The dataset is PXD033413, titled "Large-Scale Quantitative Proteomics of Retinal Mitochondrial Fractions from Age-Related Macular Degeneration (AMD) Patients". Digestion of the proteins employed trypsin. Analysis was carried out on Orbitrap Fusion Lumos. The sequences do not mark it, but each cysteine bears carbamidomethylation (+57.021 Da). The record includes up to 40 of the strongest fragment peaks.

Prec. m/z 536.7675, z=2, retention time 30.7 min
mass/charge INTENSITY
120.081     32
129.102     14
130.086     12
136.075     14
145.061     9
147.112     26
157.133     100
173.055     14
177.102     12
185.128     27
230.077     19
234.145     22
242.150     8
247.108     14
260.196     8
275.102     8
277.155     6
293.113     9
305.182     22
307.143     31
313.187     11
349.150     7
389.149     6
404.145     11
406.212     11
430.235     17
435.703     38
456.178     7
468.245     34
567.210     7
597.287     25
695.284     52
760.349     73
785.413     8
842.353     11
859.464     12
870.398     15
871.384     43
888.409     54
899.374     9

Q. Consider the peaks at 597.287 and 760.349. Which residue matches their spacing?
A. Observed difference: 163.062. Matching residue: tyrosine (Y). Residue mass: 163.063.

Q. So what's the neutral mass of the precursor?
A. First m/z − 1.00728, then × 2: 1071.520 Da.

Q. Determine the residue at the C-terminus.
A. K = lysine.

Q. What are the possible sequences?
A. ALQYEYASK (almost certain, 99%)

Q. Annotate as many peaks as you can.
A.
y1-18 129.102
y1-17 130.086
imm Y 136.075
y1 147.112
a2 157.133
b2 185.128
y2 234.145
int LQ 242.150
int YE-18 275.102
int YE 293.113
y3 305.182
b3 313.187
y7-18^2 435.703
int YEY 456.178
y4 468.245
y5 597.287
y6 760.349
y7-18 870.398
y7-17 871.384
y7 888.409

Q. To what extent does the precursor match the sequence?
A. By calculation the m/z is 536.7691, which means an error of -3.0 ppm.

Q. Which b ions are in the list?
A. b2 and b3.

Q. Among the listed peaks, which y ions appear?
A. y1, y2, y3, y4, y5, y6 and y7.

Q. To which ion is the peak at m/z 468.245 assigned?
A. That peak, m/z 468.245, is y4: the last 4 residues (YASK), charge 1+.